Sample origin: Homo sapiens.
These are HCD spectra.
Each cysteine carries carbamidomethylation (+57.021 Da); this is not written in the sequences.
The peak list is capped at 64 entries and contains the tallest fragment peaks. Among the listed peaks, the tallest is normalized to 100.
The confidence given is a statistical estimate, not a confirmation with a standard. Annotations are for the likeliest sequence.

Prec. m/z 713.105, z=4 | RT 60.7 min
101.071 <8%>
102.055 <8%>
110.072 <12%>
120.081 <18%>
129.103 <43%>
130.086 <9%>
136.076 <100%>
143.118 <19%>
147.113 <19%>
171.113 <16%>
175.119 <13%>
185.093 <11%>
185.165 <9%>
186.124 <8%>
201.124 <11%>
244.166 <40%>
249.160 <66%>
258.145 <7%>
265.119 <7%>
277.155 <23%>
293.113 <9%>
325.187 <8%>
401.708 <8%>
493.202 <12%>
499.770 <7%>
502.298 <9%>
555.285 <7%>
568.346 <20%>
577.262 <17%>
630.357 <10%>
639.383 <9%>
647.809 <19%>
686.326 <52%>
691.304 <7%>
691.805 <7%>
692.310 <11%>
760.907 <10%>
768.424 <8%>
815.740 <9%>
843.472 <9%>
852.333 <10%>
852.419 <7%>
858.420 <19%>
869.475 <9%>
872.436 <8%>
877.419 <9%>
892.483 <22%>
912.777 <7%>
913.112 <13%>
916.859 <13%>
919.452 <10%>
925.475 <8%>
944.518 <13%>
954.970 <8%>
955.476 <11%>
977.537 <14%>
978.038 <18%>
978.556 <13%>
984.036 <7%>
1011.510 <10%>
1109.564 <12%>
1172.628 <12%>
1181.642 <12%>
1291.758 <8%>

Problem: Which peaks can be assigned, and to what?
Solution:
147.113 y1 +K
502.298 y4 +NLQ
630.357 y5 +Q
843.472 y7 +NV
944.518 y8 +T
1172.628 y10 +DL
760.907 y13++ +YGK
919.452 y16++ +SDD
954.970 y17++ +A
1011.510 y18++ +L
858.420 y23+++
912.777 y24+++ +Y
277.155 b2 +LY
129.103 y1-H2O
130.086 y1-NH3
258.145 y2-NH3
249.160 a2
101.071 imm Q
102.055 imm E
110.072 imm H
136.076 imm Y
913.112 y24+++ M+1
955.476 y17++ M+1

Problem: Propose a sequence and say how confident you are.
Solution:
1) LYEVEGHLASDDYGKDLTNVQNLQK, 0.99

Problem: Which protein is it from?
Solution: Spectrin alpha chain, non-erythrocytic 1 (SPTAN1, Q13813), residues 694 to 718.